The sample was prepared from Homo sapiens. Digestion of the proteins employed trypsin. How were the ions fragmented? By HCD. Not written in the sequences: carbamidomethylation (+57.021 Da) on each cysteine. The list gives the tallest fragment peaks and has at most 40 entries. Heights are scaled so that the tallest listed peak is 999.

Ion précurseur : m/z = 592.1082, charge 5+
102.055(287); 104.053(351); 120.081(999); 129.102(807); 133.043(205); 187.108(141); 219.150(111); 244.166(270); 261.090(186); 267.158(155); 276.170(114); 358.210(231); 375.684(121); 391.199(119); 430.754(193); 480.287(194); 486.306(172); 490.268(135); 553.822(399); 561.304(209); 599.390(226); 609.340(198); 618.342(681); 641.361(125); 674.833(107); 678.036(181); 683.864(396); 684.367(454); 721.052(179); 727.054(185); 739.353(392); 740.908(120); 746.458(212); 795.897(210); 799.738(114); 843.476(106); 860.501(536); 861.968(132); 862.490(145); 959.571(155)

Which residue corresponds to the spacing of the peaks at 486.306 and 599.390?
The step is 113.084; leucine or isoleucine (L/I) has residue mass 113.084 and matches it.

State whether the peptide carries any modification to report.
Negative.

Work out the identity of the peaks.
imm E 102.06
imm M 104.05
imm F 120.08
y1-H2O 129.10
imm C(cam) 133.04
y2 244.17
int(ME) 261.09
b2 276.17
y3 358.21
b3 391.20
y7++ 430.75
y8++ 480.29
y4 486.31
b4 490.27
y9++ 553.82
b5 561.30
y5 599.39
y10-H2O++ 609.34
y10++ 618.34
b12++ 674.83
y11++ 683.86
y11++ isotope 684.37
y18+++ 727.05
b13++ 739.35
y6 746.46
b14++ 795.90
y7-NH3 843.48
y7 860.50
y8 959.57

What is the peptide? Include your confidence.
FKDVAGCEEAKLEIMEFVNFLKNPK
Certainty: 0.99

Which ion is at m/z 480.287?
That's y8++ at m/z 480.287, in other words the last 8 residues (VNFLKNPK), charge 2+.